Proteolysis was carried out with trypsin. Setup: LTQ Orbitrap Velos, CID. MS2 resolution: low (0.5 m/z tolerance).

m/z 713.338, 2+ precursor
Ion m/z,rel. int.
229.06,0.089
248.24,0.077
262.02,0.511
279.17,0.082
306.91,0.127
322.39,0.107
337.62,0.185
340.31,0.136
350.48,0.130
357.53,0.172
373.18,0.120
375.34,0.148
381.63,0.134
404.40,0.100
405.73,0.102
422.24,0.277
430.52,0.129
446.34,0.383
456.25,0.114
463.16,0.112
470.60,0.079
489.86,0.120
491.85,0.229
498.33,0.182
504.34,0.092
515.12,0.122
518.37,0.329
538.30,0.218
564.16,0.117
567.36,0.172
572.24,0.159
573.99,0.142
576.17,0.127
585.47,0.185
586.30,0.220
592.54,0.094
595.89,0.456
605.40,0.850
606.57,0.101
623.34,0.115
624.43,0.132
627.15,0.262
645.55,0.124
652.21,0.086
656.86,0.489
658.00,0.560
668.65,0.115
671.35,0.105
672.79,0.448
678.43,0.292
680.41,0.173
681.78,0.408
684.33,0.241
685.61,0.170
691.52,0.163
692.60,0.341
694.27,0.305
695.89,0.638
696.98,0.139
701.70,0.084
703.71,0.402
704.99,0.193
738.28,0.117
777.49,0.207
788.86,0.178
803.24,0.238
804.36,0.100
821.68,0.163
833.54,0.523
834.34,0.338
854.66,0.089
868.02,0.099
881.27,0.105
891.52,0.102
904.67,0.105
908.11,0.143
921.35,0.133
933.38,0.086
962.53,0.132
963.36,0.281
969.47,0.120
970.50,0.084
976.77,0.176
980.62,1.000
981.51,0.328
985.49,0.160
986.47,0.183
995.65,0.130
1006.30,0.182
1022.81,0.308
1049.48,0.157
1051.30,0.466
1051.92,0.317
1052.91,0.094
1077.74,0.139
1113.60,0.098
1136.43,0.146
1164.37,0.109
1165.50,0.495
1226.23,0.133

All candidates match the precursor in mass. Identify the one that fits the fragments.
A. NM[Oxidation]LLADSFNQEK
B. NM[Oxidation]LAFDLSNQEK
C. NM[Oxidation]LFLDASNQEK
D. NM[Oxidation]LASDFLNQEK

Choose B, NM[Oxidation]LAFDLSNQEK.

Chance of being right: 99%
Labelled peaks: y3 = 404.40 | y4 = 518.37 | y5 = 605.40 | y7 = 833.54 | y8 = 980.62 | b3 = 375.34 | b4 = 446.34 | y8-H2O = 962.53 | b8-NH3 = 891.52 | y5 13C = 606.57 | y8 13C = 981.51